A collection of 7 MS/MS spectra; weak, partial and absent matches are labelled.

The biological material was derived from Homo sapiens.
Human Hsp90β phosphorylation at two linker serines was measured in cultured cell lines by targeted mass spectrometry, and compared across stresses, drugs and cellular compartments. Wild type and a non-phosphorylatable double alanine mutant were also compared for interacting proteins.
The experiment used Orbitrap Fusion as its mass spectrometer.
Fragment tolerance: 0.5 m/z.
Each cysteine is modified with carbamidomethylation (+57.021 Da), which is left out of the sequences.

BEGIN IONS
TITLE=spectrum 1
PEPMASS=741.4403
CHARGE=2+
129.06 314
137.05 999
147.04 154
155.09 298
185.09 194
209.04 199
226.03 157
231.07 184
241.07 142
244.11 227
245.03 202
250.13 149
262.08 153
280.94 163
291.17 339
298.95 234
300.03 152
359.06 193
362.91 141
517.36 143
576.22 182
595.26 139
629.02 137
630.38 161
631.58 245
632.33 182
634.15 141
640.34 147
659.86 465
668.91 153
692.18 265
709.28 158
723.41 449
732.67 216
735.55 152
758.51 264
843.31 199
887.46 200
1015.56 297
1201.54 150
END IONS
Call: SDQK[Label:13C(6)15N(2)]QEQLLLK[Label:13C(6)15N(2)]K[Label:13C(6)15N(2)] - confident, 99%
Assigned peaks: 137.05 y1-H2O+, 155.09 y1+, 185.09 b2-H2O+, 291.17 y2+, 517.36 y4+, 576.22 y9++, 595.26 b5+, 630.38 y5+, 640.34 y10++, 732.67 precursor-H2O++, 758.51 y6+, 887.46 y7+, 1015.56 y8+

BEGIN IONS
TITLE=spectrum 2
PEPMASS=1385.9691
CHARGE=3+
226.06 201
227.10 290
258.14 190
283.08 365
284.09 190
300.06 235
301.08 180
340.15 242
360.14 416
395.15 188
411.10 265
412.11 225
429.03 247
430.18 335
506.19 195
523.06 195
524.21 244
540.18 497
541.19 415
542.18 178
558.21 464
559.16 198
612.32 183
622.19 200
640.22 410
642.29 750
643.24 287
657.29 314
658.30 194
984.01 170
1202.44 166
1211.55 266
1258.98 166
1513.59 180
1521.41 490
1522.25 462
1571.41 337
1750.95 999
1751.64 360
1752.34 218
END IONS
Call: unassigned

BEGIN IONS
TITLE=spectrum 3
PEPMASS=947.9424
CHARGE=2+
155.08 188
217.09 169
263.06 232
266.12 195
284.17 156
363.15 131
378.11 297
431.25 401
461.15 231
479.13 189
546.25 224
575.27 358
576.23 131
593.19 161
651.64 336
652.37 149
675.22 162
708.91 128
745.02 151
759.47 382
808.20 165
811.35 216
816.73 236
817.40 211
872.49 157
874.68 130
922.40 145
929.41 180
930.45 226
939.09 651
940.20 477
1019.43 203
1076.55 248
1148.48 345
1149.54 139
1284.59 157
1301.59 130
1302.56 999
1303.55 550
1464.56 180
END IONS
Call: FDDTNPEK[Label:13C(6)15N(2)]EK[Label:13C(6)15N(2)]EDFEK[Label:13C(6)15N(2)] - confident, 99%
Assigned peaks: 155.08 y1+, 263.06 b2+, 266.12 y2-H2O+, 284.17 y2+, 378.11 b3+, 431.25 y3+, 461.15 b4-H2O+, 479.13 b4+, 546.25 y4+, 575.27 b5-H2O+, 593.19 b5+, 651.64 y10++, 675.22 y5+, 708.91 y11++, 759.47 y12++, 811.35 y6+, 816.73 y13++, 874.68 y14++, 922.40 y7-H2O+, 939.09 precursor-H2O++, 1076.55 y8+, 1284.59 y10-H2O+, 1302.56 y10+, 1303.55 y10+ isotope, 1464.56 b12+

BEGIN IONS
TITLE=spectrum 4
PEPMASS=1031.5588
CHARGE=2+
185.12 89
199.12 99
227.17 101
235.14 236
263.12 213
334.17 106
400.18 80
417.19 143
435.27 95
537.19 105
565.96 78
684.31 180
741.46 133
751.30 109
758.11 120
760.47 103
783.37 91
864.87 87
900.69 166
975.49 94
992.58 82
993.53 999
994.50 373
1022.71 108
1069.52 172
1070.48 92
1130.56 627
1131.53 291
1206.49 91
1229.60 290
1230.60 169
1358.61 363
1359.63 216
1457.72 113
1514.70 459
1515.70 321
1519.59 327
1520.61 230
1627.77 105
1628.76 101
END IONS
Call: YVATLGVEVHPLVFHTNR[Label:13C(6)15N(4)] - confident, 99%
Assigned peaks: 185.12 y1+, 235.14 a2+, 263.12 b2+, 334.17 b3+, 400.18 y3+, 417.19 b4-H2O+, 435.27 b4+, 537.19 y4+, 565.96 y9++, 684.31 y5+, 758.11 y13++, 783.37 y6+, 864.87 y15++, 900.69 y16++, 975.49 y8-H2O+, 993.53 y8+, 994.50 y8+ isotope, 1022.71 precursor-H2O++, 1069.52 b10+, 1070.48 b10+ isotope, 1130.56 y9+, 1131.53 y9+ isotope, 1229.60 y10+, 1230.60 y10+ isotope, 1358.61 y11+, 1359.63 y11+ isotope, 1457.72 y12+, 1514.70 y13+, 1515.70 y13+ isotope, 1627.77 y14+, 1628.76 y14+ isotope

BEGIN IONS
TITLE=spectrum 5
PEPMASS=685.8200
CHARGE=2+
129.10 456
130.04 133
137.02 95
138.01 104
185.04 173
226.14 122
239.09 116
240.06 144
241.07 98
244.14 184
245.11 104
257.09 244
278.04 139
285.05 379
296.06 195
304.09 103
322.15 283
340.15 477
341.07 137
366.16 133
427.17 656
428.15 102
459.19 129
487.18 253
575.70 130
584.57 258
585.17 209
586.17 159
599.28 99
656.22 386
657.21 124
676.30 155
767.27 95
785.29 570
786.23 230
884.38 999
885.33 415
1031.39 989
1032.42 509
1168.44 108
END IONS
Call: TTHFVEGGDAGNR[Label:13C(6)15N(4)] - confident, 99%
Assigned peaks: 185.04 y1+ or b2-H2O+, 322.15 b3-H2O+, 340.15 b3+, 427.17 y4+, 428.15 y4+ isotope, 459.19 a4+, 487.18 b4+, 575.70 y11-H2O++, 599.28 y6+, 656.22 y7+, 657.21 y7+ isotope, 767.27 y8-H2O+, 785.29 y8+, 786.23 y8+ isotope, 884.38 y9+, 885.33 y9+ isotope, 1031.39 y10+, 1032.42 y10+ isotope, 1168.44 y11+

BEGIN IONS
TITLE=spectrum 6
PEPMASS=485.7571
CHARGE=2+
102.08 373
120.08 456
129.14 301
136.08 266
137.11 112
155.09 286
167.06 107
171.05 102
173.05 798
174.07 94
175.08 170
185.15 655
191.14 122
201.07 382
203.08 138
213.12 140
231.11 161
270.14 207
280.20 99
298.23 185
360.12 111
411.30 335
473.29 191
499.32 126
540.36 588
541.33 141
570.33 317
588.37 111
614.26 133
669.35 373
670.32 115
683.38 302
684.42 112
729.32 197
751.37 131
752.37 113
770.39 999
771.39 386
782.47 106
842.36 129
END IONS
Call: AETEELIR[Label:13C(6)15N(4)] - confident, 99%
Assigned peaks: 167.06 y1-H2O+, 173.05 a2+, 185.15 y1+, 201.07 b2+, 280.20 y2-H2O+, 298.23 y2+, 411.30 y3+, 540.36 y4+, 541.33 y4+ isotope, 669.35 y5+, 670.32 y5+ isotope, 770.39 y6+, 771.39 y6+ isotope

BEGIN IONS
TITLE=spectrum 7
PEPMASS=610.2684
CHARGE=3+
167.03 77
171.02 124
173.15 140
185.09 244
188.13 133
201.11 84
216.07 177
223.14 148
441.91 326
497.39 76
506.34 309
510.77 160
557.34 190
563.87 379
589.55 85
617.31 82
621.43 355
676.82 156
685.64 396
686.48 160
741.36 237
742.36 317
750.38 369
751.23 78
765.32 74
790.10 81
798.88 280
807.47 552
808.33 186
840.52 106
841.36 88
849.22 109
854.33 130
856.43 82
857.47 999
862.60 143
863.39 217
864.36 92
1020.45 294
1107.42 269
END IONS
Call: NTNEEDDEVR[Label:13C(6)15N(4)]EAMTR[Label:13C(6)15N(4)] - confident, 99%
Assigned peaks: 167.03 y1-H2O+, 185.09 y1+, 188.13 a2+, 216.07 b2+, 441.91 y7++, 497.39 y8-H2O++, 506.34 y8++, 563.87 y9++, 617.31 y5+, 621.43 y10++, 676.82 y11-H2O++, 685.64 y11++, 741.36 y12-H2O++, 750.38 y12++, 765.32 y6-H2O+, 807.47 y13++